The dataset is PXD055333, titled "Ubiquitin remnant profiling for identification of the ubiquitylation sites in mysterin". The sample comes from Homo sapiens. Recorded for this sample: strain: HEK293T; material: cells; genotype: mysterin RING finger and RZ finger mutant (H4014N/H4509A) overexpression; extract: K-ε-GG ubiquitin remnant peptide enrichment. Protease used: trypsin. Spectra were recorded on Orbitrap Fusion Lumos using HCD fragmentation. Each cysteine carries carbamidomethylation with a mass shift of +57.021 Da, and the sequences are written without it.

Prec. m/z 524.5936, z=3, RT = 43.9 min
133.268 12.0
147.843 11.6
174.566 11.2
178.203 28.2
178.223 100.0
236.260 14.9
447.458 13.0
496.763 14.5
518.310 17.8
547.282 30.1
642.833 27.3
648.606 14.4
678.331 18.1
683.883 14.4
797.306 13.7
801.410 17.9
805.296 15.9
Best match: ADTPSLGEGPEK[GG]TR
Confidence: low, 60%
Alternatives: something else - low, 40%
Neutral mass: 1570.759 Da
Peak labels: 518.310 is y3; 642.833 is y11++; 801.410 is y6